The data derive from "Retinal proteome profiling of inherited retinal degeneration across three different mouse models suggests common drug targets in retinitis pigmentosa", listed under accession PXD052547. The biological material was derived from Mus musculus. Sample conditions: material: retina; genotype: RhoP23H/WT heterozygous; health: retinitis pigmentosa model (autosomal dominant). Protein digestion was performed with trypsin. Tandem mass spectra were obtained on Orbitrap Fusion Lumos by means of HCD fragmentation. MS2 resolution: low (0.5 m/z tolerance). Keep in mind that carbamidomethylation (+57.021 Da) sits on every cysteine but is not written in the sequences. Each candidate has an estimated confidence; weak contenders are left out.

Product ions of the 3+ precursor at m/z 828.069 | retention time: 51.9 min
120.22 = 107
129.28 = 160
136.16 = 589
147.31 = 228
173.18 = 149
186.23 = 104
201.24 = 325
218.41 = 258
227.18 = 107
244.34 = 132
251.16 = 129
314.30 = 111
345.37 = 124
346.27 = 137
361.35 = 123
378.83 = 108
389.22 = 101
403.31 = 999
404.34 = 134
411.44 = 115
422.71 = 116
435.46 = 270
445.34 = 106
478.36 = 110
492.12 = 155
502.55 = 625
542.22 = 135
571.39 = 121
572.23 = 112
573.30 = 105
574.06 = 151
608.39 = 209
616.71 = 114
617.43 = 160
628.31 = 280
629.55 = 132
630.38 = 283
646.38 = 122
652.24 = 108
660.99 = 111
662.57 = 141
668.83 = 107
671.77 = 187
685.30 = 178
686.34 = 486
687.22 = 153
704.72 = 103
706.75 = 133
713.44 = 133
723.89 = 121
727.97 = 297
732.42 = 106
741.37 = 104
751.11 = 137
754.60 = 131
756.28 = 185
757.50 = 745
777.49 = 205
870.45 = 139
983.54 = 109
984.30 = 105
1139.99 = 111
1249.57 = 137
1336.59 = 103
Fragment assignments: y1 = 147.31 | y3 = 346.27 | y4 = 403.31 | y5 = 502.55 | y6 = 630.38 | y7 = 777.49 | y11 = 1249.57 | y12 = 1336.59 | y12²⁺ = 668.83 | b3 = 345.37 | b3²⁺ = 173.18 | b5 = 571.39 | b6 = 686.34 | b7 = 757.50 | b8 = 870.45 | b9 = 983.54 | b10²⁺ = 574.06 | b11²⁺ = 617.43 | y2-NH3 = 201.24 | b11-H2O²⁺ = 608.39 | imm F = 120.22 | imm Y = 136.16 | y4+i = 404.34 | b6+i = 687.22
Candidates:
- TSRPEN[Deamidated]AIIYSNNEDFQVGQAK (confidence 90%)
Bond coverage: 14 of 21
Neutral mass: 2481.185 Da